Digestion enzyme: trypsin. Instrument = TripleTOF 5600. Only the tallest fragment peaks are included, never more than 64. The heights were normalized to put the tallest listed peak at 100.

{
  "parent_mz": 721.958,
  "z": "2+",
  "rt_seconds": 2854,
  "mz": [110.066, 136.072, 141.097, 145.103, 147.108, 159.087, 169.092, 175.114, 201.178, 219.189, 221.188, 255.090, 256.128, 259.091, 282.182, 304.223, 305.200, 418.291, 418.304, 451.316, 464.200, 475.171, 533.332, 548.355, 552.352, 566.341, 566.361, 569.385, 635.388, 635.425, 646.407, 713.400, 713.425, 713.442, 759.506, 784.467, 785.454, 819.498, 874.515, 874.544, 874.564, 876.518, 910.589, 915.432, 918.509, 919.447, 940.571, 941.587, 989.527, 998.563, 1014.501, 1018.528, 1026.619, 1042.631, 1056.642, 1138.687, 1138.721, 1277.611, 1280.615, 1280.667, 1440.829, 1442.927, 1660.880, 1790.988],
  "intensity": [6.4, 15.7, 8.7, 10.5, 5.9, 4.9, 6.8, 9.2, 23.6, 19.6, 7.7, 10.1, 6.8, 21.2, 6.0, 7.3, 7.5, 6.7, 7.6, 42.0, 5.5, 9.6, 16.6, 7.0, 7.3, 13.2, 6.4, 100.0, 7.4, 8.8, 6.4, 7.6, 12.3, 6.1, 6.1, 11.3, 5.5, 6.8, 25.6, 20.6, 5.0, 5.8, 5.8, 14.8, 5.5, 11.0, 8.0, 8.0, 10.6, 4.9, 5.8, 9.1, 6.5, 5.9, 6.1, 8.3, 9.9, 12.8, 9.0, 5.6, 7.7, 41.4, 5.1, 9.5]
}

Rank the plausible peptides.
1. [+304.2054]-LDILDPALLR (0.99)

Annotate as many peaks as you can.
- y5, 569.385
- b5, 874.515
- b2, 533.332
- y5-NH3, 552.352
- b1, 418.291
- b3, 646.407
- b4, 759.506
- precursor-NH3²⁺, 713.442
- b7, 1042.631
- y8, 910.589